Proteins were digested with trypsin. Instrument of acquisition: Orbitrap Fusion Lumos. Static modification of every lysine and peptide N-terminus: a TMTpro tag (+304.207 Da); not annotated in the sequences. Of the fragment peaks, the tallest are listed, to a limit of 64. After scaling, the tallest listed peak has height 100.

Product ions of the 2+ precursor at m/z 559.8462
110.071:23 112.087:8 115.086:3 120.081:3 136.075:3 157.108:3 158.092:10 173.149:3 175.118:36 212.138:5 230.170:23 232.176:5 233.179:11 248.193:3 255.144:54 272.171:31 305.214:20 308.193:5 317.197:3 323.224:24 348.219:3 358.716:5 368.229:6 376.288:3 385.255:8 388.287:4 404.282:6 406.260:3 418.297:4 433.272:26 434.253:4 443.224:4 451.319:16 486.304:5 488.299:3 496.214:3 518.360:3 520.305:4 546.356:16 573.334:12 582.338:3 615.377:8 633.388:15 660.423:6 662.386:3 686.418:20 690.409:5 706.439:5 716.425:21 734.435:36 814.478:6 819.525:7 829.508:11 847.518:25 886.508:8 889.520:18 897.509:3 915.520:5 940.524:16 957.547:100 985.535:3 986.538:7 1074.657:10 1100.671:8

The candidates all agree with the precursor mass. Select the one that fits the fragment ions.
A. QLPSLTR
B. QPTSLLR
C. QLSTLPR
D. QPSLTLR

C: QLSTLPR.

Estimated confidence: almost certain
Assigned peaks: 112.087 immonium R-NH3, 157.108 y1-H2O, 158.092 y1-NH3, 175.118 y1, 255.144 y2-NH3, 272.171 y2, 305.214 whole tag, 368.229 y3-NH3, 385.255 y3, 433.272 b1, 486.304 y4, 518.360 a2, 546.356 b2, 573.334 y5, 615.377 b3-H2O, 633.388 b3, 686.418 y6, 706.439 a4, 716.425 b4-H2O, 734.435 b4, 819.525 a5, 829.508 b5-H2O, 847.518 b5